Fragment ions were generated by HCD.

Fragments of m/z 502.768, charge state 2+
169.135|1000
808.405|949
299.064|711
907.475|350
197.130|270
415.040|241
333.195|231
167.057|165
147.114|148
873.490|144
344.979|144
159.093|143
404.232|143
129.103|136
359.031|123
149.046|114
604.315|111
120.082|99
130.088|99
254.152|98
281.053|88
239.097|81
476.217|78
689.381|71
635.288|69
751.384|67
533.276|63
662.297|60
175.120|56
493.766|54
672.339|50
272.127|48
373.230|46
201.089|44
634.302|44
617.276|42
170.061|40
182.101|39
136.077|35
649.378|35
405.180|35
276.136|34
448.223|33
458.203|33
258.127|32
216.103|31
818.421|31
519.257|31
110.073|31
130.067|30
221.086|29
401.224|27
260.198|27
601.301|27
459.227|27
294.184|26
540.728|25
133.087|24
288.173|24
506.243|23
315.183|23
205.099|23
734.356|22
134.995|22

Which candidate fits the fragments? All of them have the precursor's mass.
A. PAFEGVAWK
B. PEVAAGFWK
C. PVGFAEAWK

Choice C, PVGFAEAWK.

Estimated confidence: almost certain
Ion assignments: 147.11: y1, 333.20: y2, 404.23: y3, 533.28: y4, 604.32: y5, 751.38: y6, 808.41: y7, 907.48: y8, 197.13: b2, 254.15: b3, 401.22: b4, 601.30: b6, 672.34: b7, 129.10: y1-H2O, 130.09: y1-NH3, 315.18: y2-H2O, 734.36: y6-NH3, 169.14: a2, 373.23: a4, 493.77: prec-H2O++, 201.09: internal AE, 205.10: internal GF, 258.13: internal AW, 272.13: internal AEA, 276.14: internal GFA, 405.18: internal GFAE, 120.08: imm F, 159.09: imm W